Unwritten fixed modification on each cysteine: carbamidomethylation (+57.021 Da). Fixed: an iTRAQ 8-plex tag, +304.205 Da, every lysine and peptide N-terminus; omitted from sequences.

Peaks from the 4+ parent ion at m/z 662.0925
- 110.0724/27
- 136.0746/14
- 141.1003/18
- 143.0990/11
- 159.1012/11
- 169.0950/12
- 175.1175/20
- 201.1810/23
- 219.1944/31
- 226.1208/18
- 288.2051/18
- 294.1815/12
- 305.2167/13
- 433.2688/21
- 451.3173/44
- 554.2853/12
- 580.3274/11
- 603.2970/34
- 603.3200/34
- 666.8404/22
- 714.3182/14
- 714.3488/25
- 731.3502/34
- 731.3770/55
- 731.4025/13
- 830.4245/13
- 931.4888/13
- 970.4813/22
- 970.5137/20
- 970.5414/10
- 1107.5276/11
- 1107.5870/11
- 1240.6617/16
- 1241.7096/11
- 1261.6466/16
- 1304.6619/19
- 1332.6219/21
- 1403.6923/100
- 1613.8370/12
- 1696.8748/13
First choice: QFFQDHPGAAPITTVQGEELR (confidence 0.99)
Chemical formula: C111[13C]7H181N32[15N]O36
Matched intensity: 53%
Measured neutral mass: 2644.341 Da
Stretches of unproven order: F2-D5, P7-G8, P11-I12, G17-E19
Annotation:
- 110.0724/27 imm H
- 136.0746/14 unknown
- 141.1003/18 unknown
- 143.0990/11 unknown
- 159.1012/11 unknown
- 169.0950/12 unknown
- 175.1175/20 y1
- 201.1810/23 unknown
- 219.1944/31 unknown
- 226.1208/18 PGA internal
- 288.2051/18 y2
- 294.1815/12 unknown
- 305.2167/13 cleaved tag
- 433.2688/21 b1
- 451.3173/44 unknown
- 554.2853/12 b6++
- 580.3274/11 unknown
- 603.2970/34 unknown
- 603.3200/34 y5
- 666.8404/22 b9++
- 714.3182/14 unknown
- 714.3488/25 y6-NH3
- 731.3502/34 unknown
- 731.3770/55 y6
- 731.4025/13 unknown
- 830.4245/13 y7
- 931.4888/13 y8
- 970.4813/22 b5
- 970.5137/20 unknown
- 970.5414/10 unknown
- 1107.5276/11 unknown
- 1107.5870/11 unknown
- 1240.6617/16 unknown
- 1241.7096/11 unknown
- 1261.6466/16 b8
- 1304.6619/19 unknown
- 1332.6219/21 unknown
- 1403.6923/100 b10
- 1613.8370/12 b12
- 1696.8748/13 b13-H2O

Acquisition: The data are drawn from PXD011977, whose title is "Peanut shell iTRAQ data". The origin of the sample is Arachis hypogaea. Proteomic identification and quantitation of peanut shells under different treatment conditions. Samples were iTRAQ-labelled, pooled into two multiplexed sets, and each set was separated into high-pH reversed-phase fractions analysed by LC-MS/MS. Conditions of this sample: run type: fraction series; material: shell; extract: high-pH reversed-phase peptide fraction; itraq channels: mixed treatment conditions. Digestion protease: trypsin. Recorded on TripleTOF 5600.